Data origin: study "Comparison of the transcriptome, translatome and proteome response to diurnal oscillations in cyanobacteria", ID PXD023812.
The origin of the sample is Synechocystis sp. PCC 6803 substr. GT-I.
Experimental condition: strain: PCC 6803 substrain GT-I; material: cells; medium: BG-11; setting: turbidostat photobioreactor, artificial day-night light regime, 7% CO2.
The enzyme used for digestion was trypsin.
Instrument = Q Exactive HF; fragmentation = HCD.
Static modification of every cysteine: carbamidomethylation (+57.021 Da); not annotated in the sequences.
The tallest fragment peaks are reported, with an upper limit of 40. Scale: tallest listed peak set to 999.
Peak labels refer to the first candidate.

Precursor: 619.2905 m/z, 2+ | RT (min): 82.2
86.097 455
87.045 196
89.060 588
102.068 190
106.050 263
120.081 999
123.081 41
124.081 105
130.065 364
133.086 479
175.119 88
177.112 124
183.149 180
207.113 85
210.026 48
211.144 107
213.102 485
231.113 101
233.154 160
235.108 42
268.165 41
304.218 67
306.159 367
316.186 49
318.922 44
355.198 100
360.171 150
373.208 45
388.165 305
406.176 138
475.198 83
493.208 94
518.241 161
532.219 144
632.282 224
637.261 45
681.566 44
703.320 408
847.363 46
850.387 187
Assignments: y1 +S = 106.050, y3 +PI = 316.186, y4 +G = 373.208, b3 +(-17.03)-QFF = 406.176, b4 +S = 493.208, b6 +GS = 637.261, y4-H2O = 355.198, b3-H2O = 388.165, b4-H2O = 475.198, b5-H2O = 532.219, b8-H2O = 847.363, a2 = 231.113, int. GPI = 268.165, Imm-L/I = 86.097, Imm-F = 120.081
Matches:
#1 (-17.03)-QFFSGSIDGPIS - almost certain
PTMs: cyclisation to pyroglutamate on the N-terminus; Molecular formula: C57H80N12O19; Precursor mass error: +0.1 ppm; Bonds covered: 6 of 11; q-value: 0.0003; Protein match: ABC transporter (sll1041, P72734); Location: 249-260; Taxon: Synechocystis sp.; Measured neutral mass: 1236.566 Da; Order taken from the database: Q1-F3, G5-S6, I7-D8, P10-I11